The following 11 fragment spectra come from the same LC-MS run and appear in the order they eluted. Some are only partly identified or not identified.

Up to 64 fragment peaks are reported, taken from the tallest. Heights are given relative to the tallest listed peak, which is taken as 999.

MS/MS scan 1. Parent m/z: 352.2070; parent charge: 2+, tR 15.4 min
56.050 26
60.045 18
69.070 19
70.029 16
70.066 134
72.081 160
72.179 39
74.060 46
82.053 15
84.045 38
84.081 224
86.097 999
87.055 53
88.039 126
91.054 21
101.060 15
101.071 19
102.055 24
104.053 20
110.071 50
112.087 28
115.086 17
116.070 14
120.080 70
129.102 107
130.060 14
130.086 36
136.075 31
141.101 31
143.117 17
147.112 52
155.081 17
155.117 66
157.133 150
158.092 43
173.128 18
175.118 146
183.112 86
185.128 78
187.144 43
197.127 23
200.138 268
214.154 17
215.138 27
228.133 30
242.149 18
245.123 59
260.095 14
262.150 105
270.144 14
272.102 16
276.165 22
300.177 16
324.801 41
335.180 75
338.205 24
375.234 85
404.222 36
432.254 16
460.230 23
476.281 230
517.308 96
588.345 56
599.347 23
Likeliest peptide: no confident match

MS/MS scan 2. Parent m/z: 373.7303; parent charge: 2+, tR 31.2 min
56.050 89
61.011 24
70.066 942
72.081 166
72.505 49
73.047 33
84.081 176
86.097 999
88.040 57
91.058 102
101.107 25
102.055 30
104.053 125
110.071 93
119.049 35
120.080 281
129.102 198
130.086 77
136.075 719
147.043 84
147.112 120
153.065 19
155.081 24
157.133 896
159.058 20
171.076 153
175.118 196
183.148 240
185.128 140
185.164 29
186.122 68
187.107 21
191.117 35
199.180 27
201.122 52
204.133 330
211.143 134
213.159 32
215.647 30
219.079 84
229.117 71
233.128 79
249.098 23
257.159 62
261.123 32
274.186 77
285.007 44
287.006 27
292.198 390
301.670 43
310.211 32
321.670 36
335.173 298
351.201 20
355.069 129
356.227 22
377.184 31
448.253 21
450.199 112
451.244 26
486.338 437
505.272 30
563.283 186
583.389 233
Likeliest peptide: unidentified

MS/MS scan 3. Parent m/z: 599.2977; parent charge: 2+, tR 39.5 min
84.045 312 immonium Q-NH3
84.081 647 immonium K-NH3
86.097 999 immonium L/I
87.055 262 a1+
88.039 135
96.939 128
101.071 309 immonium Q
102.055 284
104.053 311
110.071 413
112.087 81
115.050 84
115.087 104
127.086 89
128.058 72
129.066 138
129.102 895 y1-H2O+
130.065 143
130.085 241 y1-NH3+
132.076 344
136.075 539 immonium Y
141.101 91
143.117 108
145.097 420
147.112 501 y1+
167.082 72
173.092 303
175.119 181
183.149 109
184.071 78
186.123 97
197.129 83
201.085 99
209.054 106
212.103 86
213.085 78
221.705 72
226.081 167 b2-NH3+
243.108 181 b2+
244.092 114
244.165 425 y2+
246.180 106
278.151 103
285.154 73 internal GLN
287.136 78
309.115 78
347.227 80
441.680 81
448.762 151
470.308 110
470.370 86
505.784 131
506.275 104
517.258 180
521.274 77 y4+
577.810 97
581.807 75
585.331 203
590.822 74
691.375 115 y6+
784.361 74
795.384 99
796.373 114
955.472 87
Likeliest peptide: NQTYGLNYPK
Match confidence: leaning

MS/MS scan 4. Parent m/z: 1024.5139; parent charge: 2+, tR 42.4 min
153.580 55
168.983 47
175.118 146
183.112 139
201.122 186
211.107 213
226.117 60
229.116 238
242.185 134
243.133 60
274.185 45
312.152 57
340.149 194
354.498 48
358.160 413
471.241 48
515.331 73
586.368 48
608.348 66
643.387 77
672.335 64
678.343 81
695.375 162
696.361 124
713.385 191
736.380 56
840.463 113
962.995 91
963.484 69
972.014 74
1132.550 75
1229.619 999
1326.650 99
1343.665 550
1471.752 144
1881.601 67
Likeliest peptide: unassigned

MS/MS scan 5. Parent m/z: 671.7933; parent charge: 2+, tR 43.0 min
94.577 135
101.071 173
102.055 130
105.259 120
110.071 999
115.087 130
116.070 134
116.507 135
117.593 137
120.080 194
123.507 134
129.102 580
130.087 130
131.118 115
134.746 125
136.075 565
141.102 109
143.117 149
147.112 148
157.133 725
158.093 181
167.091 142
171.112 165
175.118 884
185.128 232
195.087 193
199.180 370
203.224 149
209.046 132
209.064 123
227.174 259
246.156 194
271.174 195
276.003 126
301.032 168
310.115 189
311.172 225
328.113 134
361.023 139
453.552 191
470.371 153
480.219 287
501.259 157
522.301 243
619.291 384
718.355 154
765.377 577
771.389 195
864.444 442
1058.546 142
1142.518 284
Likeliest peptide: no peptide assigned

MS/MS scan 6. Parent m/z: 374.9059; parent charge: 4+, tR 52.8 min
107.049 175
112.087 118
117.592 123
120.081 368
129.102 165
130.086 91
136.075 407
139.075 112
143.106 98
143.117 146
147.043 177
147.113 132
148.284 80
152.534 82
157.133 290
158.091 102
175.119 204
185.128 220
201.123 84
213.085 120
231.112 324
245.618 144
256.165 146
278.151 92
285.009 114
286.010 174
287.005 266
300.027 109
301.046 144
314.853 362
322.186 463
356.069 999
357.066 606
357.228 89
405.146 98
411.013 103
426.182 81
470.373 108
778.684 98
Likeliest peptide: unassigned

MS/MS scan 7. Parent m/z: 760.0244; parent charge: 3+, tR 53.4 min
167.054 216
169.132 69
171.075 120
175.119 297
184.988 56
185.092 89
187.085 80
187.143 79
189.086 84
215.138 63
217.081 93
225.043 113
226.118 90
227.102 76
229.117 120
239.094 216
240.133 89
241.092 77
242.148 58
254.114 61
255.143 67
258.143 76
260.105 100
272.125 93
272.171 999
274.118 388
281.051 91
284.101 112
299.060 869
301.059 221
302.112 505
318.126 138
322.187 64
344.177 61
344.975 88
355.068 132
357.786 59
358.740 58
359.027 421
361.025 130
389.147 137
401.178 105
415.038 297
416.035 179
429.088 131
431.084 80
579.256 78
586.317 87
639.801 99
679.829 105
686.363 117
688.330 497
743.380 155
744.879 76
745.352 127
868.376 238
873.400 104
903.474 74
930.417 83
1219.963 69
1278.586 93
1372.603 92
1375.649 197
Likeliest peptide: no reliable match

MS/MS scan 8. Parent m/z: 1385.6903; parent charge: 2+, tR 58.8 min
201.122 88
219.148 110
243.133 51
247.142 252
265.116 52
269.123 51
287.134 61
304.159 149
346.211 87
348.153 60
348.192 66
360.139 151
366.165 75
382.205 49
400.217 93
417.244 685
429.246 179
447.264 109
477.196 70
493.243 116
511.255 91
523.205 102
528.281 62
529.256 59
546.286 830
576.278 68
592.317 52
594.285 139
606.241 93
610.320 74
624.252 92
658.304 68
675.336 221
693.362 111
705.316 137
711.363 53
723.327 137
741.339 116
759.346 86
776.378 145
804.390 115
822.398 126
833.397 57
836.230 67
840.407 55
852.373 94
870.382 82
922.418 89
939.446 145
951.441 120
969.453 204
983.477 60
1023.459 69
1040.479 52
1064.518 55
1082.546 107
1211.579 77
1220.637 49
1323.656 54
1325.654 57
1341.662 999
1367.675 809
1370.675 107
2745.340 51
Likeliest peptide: unidentified

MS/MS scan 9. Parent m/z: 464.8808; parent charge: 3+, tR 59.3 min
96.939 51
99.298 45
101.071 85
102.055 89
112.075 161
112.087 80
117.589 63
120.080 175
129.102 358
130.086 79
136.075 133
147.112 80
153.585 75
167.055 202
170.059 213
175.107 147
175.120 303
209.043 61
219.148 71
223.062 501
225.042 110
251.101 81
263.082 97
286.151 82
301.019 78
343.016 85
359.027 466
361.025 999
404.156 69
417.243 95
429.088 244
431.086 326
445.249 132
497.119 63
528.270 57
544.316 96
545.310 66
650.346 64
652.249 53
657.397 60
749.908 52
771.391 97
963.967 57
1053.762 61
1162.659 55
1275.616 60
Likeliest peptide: no peptide assigned

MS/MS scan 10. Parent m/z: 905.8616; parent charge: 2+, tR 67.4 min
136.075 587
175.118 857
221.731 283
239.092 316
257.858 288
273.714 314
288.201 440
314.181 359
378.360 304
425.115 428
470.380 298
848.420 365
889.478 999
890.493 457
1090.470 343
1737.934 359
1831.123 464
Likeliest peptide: no peptide assigned

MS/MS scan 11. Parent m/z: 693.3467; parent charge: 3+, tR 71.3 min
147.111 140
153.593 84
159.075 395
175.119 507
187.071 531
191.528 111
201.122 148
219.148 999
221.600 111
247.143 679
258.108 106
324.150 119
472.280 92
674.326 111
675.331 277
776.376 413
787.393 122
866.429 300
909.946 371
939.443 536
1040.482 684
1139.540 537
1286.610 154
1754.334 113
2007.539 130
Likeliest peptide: not identified

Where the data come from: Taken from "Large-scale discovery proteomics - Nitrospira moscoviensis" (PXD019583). Source species: Nitrospira moscoviensis. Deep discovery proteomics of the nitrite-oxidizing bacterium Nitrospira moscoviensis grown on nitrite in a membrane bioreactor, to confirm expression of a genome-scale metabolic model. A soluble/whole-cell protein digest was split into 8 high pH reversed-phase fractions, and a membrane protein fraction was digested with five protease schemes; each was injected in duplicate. Recorded for this sample: run type: fraction series; strain: M-1; genome: NZ_CP011801.1; material: cells; medium: NOB mineral salts medium with nitrite; setting: membrane bioreactor, steady state; extract: soluble protein fraction, high pH reversed-phase fractionated; fraction: high pH fraction 3. The digesting enzyme was trypsin. Instrument = Q Exactive.